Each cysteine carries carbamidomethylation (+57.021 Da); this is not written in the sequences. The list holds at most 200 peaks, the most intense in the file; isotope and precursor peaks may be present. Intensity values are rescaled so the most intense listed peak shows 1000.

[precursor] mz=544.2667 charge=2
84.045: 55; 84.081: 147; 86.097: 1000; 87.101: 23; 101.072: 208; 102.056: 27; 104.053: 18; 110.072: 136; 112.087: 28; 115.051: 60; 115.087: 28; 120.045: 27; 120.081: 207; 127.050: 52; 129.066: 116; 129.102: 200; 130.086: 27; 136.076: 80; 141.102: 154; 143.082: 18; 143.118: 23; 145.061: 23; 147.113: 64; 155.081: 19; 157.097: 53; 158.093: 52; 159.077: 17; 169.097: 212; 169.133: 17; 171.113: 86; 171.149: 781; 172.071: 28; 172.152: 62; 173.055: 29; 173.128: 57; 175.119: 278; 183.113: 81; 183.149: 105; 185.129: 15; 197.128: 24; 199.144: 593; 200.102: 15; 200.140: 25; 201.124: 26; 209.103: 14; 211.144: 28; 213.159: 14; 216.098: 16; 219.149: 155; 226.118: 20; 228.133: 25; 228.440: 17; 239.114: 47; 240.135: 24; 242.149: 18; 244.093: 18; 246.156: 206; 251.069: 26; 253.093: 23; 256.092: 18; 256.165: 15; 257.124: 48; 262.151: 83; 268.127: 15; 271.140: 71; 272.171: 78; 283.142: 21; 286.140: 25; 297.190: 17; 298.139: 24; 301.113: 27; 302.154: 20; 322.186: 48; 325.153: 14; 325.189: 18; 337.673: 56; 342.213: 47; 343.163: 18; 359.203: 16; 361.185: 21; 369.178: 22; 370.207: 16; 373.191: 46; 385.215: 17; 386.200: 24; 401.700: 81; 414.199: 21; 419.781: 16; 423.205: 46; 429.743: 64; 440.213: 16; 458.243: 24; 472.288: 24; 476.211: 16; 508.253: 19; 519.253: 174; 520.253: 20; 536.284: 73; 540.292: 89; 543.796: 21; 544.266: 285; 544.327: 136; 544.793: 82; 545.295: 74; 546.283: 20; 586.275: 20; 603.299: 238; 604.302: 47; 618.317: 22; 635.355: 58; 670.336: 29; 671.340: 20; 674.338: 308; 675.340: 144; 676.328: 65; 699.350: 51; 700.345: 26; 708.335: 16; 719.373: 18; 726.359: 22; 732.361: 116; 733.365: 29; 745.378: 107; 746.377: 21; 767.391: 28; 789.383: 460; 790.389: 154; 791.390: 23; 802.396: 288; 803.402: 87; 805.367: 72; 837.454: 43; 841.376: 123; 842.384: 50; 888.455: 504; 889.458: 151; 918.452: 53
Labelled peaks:
175.119: y1
322.186: y2
546.283: y4
603.299: y5
302.154: y5^2
674.338: y6
337.673: y6^2
745.378: y7
373.191: y7^2
802.396: y8
401.700: y8^2
458.243: y9^2
173.055: b2
286.140: b3
343.163: b4
414.199: b5
158.093: y1-NH3
586.275: y5-NH3
268.127: b3-H2O
325.153: b4-H2O
145.061: a2
544.266: prec^2
200.102: internal GAA
216.098: internal AGS
242.149: internal LGA
257.124: internal GAAG
86.097: immonium L/I
110.072: immonium H
112.087: immonium R-NH3
120.081: immonium F
87.101: immonium L/I iso1
604.302: y5 iso1
746.377: y7 iso1
803.402: y8 iso1
Top candidate: GDLGAAGSHFR, 0.99
Mods: none | Elemental formula: C46H70N16O15 | Mass error: -1.7 ppm | Matched intensity: 32% | Cleavages seen: 8 of 10 | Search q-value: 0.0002 | Taxon: Myxococcus xanthus | Neutral mass: 1086.519 Da
Probable second peptide in the scan: VVVGGGVGAESR/2 at m/z 543.80, with b2 199.144, y2 262.151, y5 519.253, y6 618.317, y7 675.340, y8 732.361, y9 789.383, y10 888.455

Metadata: organism=Myxococcus xanthus DK 1622. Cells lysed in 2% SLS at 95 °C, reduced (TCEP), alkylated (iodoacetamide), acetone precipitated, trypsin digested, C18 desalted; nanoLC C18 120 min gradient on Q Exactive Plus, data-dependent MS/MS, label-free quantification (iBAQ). The protein sample was treated with trypsin for digestion.